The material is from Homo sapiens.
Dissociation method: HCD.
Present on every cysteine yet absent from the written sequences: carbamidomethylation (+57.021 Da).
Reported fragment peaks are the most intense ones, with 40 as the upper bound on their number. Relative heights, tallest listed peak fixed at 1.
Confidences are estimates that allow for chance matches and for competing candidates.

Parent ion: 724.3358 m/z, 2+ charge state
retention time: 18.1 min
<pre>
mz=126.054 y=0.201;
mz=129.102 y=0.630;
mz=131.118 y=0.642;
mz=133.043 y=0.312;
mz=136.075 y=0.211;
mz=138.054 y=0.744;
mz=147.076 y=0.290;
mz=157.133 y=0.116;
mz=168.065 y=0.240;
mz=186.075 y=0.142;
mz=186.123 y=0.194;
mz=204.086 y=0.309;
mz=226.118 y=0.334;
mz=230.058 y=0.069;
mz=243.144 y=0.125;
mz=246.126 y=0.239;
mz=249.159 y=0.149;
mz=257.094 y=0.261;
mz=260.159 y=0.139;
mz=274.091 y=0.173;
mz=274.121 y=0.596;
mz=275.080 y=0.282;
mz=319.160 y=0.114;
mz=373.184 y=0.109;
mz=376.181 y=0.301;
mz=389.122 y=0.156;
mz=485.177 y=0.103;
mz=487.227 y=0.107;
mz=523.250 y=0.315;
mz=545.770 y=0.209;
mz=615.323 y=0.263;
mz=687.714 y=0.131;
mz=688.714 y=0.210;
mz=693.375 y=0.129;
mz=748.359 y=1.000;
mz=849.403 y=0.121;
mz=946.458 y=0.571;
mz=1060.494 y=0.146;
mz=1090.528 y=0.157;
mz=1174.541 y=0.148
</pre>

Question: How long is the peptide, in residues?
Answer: Residues: 13.

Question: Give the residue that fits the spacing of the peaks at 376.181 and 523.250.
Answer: Gap: 147.069 | Match: phenylalanine (F) | Residue mass: 147.068

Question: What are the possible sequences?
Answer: LCNNPTPQFGGKD
Confidence: 0.99

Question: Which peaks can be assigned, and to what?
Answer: 133.04 = imm. C(cam) | 243.14 = int. GGK | 246.13 = a2 | 274.12 = b2 | 319.16 = y3 | 373.18 = int. PQF | 376.18 = y4 | 389.12 = int. CNN | 485.18 = b4-NH3 | 487.23 = int. PQFGG | 523.25 = y5 | 615.32 = int. PQFGGK | 748.36 = y7 | 849.40 = y8 | 946.46 = y9 | 1060.49 = y10 | 1174.54 = y11